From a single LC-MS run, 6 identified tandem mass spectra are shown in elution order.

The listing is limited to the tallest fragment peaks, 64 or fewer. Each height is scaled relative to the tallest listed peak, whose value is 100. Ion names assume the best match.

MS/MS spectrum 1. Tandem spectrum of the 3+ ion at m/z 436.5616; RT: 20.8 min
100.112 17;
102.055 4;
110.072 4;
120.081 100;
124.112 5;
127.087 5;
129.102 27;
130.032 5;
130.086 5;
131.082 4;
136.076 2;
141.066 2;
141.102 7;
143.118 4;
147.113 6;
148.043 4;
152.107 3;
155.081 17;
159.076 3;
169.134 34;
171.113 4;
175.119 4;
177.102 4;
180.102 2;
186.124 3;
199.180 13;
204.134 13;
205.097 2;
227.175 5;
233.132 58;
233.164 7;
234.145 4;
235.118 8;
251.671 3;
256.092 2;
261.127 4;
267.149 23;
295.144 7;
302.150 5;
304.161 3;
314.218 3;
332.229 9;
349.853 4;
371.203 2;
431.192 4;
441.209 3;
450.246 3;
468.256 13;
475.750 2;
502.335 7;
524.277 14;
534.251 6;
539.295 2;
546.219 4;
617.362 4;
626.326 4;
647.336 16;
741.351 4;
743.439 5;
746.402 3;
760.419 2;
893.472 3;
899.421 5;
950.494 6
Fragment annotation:
m/z 120.08: Imm-F
m/z 233.13: a(2)
m/z 129.10: y(1)-H2O
m/z 155.08: int PG
m/z 524.28: y(10)++
m/z 204.13: y(2)
m/z 332.23: y(3)
m/z 502.34: y(5)
m/z 147.11: y(1)
m/z 950.49: y(9)
m/z 130.09: y(1)-NH3
m/z 127.09: int PG-CO
m/z 302.15: int PGF
m/z 617.36: y(6)
m/z 102.06: Imm-E
m/z 143.12: int GI-CO
m/z 261.13: b(2)
m/z 349.85: y(10)+++
m/z 171.11: int GI
m/z 431.19: int PGFE
m/z 177.10: int GF-CO
m/z 546.22: int PGFED
m/z 186.12: y(2)-H2O
m/z 746.40: y(7)
m/z 251.67: y(5)++
m/z 314.22: y(3)-H2O
m/z 893.47: y(8)
m/z 475.75: y(9)++
m/z 205.10: int GF
Potential peptides:
* M[Oxidation]IPGFEDGIKGK, probability 0.99
Modified residues: oxidation on M1

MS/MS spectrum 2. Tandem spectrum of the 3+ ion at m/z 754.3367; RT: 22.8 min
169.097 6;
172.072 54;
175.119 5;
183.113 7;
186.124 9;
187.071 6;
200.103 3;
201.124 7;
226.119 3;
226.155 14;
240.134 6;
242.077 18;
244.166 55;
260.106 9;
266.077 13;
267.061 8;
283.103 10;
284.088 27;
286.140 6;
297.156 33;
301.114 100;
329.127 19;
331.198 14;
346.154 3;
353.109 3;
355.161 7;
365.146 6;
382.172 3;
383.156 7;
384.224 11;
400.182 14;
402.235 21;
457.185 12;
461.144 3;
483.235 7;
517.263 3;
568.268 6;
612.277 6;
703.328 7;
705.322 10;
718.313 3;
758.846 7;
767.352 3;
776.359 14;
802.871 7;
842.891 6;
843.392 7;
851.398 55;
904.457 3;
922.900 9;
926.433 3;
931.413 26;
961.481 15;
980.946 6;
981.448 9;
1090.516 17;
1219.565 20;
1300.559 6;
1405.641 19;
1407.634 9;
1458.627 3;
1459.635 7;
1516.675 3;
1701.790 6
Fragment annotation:
m/z 301.11: b(3)
m/z 851.40: y(16)++
m/z 244.17: y(2)
m/z 172.07: b(2)
m/z 297.16: int PAQ
m/z 284.09: b(3)-NH3
m/z 931.41: y(17)++
m/z 402.24: y(4)
m/z 1219.57: y(12)
m/z 1405.64: y(13)
m/z 329.13: int C[Carbamidomethyl]PA
m/z 1090.52: y(11)
m/z 961.48: y(10)
m/z 331.20: y(3)
m/z 400.18: b(4)
m/z 226.16: y(2)-H2O
m/z 776.36: y(8)
m/z 457.19: int C[Carbamidomethyl]PAQ
m/z 384.22: y(4)-H2O
m/z 283.10: b(3)-H2O
m/z 705.32: y(7)
m/z 922.90: y(17)-NH3++
m/z 981.45: y(18)++ isotope
m/z 260.11: int VC[Carbamidomethyl]
m/z 186.12: int GK
m/z 843.39: y(16)-NH3++ isotope
m/z 758.85: y(14)-NH3++
m/z 383.16: b(4)-NH3
m/z 802.87: y(15)++
m/z 483.24: int PAQW
m/z 703.33: y(13)++
m/z 842.89: y(16)-NH3++
m/z 169.10: int PA
m/z 980.95: y(18)++
m/z 286.14: int GEV
m/z 187.07: int GE
m/z 612.28: int PAQWE
m/z 1701.79: y(16)
m/z 517.26: y(5)
m/z 767.35: y(14)++
m/z 200.10: int AQ
m/z 382.17: b(4)-H2O
m/z 904.46: y(9)
m/z 1516.68: y(14)-NH3
Potential peptides:
* NGEVC[Carbamidomethyl]PAQWEEGKAGMDASPK, probability 0.99
Modified residues: carbamidomethylation on C5

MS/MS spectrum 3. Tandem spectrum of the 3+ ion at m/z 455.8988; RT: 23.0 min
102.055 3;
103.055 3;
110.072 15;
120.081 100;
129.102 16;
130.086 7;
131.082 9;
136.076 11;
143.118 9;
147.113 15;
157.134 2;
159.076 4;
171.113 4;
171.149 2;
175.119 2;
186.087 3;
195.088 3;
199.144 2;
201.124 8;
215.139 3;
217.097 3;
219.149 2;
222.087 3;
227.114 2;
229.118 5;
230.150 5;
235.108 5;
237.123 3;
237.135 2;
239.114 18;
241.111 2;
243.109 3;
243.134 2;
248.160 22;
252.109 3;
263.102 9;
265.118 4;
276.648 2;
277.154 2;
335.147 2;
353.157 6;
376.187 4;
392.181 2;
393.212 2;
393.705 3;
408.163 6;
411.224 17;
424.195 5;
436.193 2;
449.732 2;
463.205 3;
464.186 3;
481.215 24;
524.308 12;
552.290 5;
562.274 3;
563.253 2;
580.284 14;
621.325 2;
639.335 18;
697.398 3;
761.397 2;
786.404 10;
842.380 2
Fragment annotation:
m/z 120.08: Imm-F
m/z 481.22: b(5)
m/z 248.16: y(2)
m/z 639.34: y(5)
m/z 239.11: b(2)
m/z 411.22: y(3)
m/z 129.10: y(1)-H2O
m/z 147.11: y(1)
m/z 110.07: Imm-H
m/z 580.28: b(6)
m/z 524.31: y(4)
m/z 136.08: Imm-Y
m/z 786.40: y(6)
m/z 263.10: int FD
m/z 201.12: int DI-CO
m/z 130.09: y(1)-NH3
m/z 353.16: b(3)
m/z 230.15: y(2)-H2O
m/z 229.12: int DI
m/z 235.11: int FD-CO
m/z 552.29: a(6)
m/z 424.20: b(4)
m/z 376.19: int FDI
m/z 265.12: int YT
m/z 463.21: b(5)-H2O
m/z 252.11: int HN
m/z 243.11: int NAG
m/z 237.12: int YT-CO
m/z 562.27: b(6)-H2O
m/z 393.71: y(6)++
m/z 186.09: int NA
m/z 464.19: b(5)-NH3
m/z 241.11: b(5)++
m/z 563.25: b(6)-NH3
m/z 393.21: y(3)-H2O
m/z 842.38: b(8)
m/z 277.15: int IY
m/z 621.33: y(5)-H2O
m/z 392.18: int DIY
m/z 335.15: b(3)-H2O
Potential peptides:
* THNAGVFDIYTK, probability 0.99
Modified residues: none

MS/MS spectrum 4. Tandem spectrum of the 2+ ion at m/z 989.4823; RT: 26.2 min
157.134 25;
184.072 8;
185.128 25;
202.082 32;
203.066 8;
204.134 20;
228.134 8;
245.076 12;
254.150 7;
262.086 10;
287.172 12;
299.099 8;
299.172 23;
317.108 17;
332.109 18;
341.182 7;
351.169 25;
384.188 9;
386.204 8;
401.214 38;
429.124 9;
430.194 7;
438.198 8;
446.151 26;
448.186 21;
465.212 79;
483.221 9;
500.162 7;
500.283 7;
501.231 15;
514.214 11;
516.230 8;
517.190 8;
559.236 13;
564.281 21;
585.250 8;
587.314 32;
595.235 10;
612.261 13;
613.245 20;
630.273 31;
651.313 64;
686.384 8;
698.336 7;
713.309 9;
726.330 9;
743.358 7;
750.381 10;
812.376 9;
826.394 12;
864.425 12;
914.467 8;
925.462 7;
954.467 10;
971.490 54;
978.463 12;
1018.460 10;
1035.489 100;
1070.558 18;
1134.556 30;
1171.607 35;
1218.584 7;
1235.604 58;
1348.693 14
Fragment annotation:
m/z 1035.49: y(10)
m/z 465.21: y(4)
m/z 651.31: y(6)
m/z 1235.60: y(12)
m/z 971.49: y(10)-CH4SO
m/z 401.21: y(4)-CH4SO
m/z 1171.61: y(12)-CH4SO
m/z 202.08: int NS
m/z 587.31: y(6)-CH4SO
m/z 630.27: b(6)
m/z 1134.56: y(11)
m/z 446.15: int NSDE
m/z 185.13: b(2)
m/z 157.13: a(2)
m/z 351.17: y(3)
m/z 299.17: b(3)
m/z 564.28: y(5)
m/z 448.19: y(4)-NH3
m/z 613.25: b(6)-NH3
m/z 204.13: y(2)
m/z 1070.56: y(11)-CH4SO
m/z 332.11: int SDE
m/z 317.11: int NSD
m/z 501.23: b(5)
m/z 1348.69: y(13)
m/z 612.26: b(6)-H2O
m/z 826.39: b(8)-H2O
m/z 245.08: int DE
m/z 978.46: y(9)
m/z 864.43: y(8)
m/z 287.17: y(3)-CH4SO
m/z 750.38: y(7)
m/z 1018.46: y(10)-NH3
m/z 262.09: int NM[Oxidation]
m/z 483.22: b(5)-H2O
m/z 726.33: b(7)-NH3
m/z 686.38: y(7)-CH4SO
m/z 299.10: int NSD-H2O
m/z 228.13: int LN
m/z 184.07: int NS-H2O
m/z 203.07: int SD
m/z 386.20: b(4)
m/z 914.47: y(9)-CH4SO
m/z 1218.58: y(12)-NH3
m/z 500.28: y(5)-CH4SO
m/z 743.36: b(7)
m/z 430.19: int LNSD
m/z 925.46: b(9)-H2O
Potential peptides:
* ALNSDEITVGNNVSVNM[Oxidation]GK, probability 0.99
Modified residues: oxidation on M17

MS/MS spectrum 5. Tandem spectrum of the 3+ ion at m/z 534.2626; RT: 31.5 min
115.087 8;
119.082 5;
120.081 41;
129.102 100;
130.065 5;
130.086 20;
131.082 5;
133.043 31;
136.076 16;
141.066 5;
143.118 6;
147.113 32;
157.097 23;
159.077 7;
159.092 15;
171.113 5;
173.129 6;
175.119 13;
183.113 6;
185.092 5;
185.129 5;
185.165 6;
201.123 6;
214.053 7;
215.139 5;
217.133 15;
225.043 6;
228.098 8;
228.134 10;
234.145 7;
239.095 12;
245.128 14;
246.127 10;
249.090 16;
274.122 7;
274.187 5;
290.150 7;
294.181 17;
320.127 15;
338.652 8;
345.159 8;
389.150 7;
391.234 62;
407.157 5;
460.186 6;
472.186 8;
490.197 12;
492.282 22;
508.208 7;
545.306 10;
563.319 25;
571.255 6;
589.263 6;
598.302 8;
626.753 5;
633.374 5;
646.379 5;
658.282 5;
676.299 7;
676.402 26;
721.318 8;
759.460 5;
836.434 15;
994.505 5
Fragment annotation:
m/z 129.10: y(1)-H2O
m/z 391.23: y(3)
m/z 120.08: Imm-F
m/z 147.11: y(1)
m/z 133.04: Imm-C(cam)
m/z 676.40: y(6)
m/z 563.32: y(5)
m/z 492.28: y(4)
m/z 130.09: y(1)-NH3
m/z 294.18: y(2)
m/z 249.09: b(2)
m/z 217.13: int PF-CO
m/z 836.43: y(7)
m/z 320.13: b(3)
m/z 245.13: int PF
m/z 490.20: b(5)-H2O
m/z 246.13: int C[Carbamidomethyl]L-CO
m/z 545.31: y(5)-H2O
m/z 345.16: int AC[Carbamidomethyl]L
m/z 274.12: int C[Carbamidomethyl]L
m/z 159.08: int AS
m/z 508.21: b(5)
m/z 676.30: b(7)-H2O
m/z 389.15: b(4)-H2O
m/z 183.11: int TV-H2O
m/z 589.26: b(6)-H2O
m/z 201.12: int TV
m/z 173.13: int TV-CO
m/z 994.51: y(9)
m/z 141.07: int AS-H2O
m/z 407.16: b(4)
m/z 131.08: int AS-CO
m/z 185.13: int LA
m/z 185.09: b(2)-CH4SO
Potential peptides:
* TM[Oxidation]ASTVSAC[Carbamidomethyl]LATPFK, probability 0.99
Modified residues: oxidation on M2 and carbamidomethylation on C9

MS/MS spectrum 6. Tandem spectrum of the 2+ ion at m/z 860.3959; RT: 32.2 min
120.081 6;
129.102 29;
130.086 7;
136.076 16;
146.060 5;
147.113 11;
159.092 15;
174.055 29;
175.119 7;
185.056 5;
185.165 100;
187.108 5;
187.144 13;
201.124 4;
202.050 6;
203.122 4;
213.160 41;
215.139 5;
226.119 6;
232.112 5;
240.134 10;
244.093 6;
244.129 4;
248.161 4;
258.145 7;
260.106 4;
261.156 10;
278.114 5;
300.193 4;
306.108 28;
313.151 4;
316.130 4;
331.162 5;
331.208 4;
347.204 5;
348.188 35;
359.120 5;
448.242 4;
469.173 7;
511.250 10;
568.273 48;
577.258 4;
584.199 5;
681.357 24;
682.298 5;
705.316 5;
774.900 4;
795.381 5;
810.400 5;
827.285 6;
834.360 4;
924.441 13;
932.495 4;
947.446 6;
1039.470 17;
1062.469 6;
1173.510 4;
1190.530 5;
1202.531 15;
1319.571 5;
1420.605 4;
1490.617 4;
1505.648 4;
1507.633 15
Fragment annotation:
m/z 159.09: Imm-W
m/z 187.14: a(2)
m/z 175.12: y(1)
m/z 1062.47: y(9)
m/z 947.45: y(8)
m/z 705.32: y(6)
m/z 215.14: b(2)
m/z 347.20: y(3)
m/z 1319.57: y(11)
m/z 1190.53: y(10)
m/z 1505.65: y(12)
m/z 577.26: y(5)
m/z 834.36: y(7)
m/z 1173.51: y(10)-NH3
Potential peptides:
* TIWEQDLEQDDTAR, probability 0.90
Modified residues: none

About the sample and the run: The sample was sourced from Aliivibrio salmonicida LFI1238. Peptides were generated by digestion with trypsin. Measured on Q Exactive (HCD).